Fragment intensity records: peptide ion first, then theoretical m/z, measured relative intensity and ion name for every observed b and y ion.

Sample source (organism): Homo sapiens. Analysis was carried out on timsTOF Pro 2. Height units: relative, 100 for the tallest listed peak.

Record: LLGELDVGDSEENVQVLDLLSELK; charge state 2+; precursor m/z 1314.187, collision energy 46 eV
589.356 33 y5
702.440 43 y6
740.419 41 b7
817.467 34 y7
912.467 69 b9
930.551 97 y8
1157.678 17 y10
1257.584 100 b12

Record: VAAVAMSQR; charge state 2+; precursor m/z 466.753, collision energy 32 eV
521.250 56 y4
592.287 52 y5
691.356 100 y6
758.387 67 b8
762.393 67 y7
833.430 28 y8

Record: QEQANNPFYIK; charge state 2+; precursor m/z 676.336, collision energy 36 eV
258.108 45 b2
386.167 56 b3
423.260 49 y3
667.381 100 y5
685.290 59 b6
781.424 44 y6
895.467 46 y7
966.504 48 y8
1094.563 52 y9
1223.605 10 y10

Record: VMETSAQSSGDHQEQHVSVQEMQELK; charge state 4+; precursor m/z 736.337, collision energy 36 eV
231.116 50 b2
260.197 100 y2
389.194 54 y6^2
389.239 28 y3
517.298 49 y4
619.276 42 b6
664.337 63 y11^2
728.367 71 y12^2
777.381 20 y6
792.888 64 y13^2
856.917 24 y14^2
925.447 48 y15^2
1004.508 30 y8
1054.987 42 y18^2
1083.479 50 b20^2
1091.540 61 y9
1098.503 48 y19^2
1162.532 39 y20^2
1190.609 9 y10
1241.567 18 y22^2
1292.091 33 y23^2

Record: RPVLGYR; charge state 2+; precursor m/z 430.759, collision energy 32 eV
353.230 26 b3
395.204 80 y3
466.314 28 b4
508.288 87 y4
523.335 74 b5
607.356 68 y5
686.398 100 b6
704.409 59 y6

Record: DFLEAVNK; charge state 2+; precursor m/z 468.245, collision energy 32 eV
261.156 57 y2
263.103 52 b2
360.224 46 y3
376.187 52 b3
431.261 71 y4
560.304 100 y5
673.388 81 y6

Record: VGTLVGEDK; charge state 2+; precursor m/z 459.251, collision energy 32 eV
262.140 75 y2
391.182 76 y3
448.204 67 y4
547.272 100 y5
660.356 79 y6
761.404 51 y7
818.425 48 y8

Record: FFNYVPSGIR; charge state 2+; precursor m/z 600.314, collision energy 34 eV
295.144 31 b2
409.187 16 b3
432.257 18 y4
529.309 100 y5
572.250 16 b4
628.378 20 y6
791.441 30 y7
905.484 79 y8
1052.552 2 y9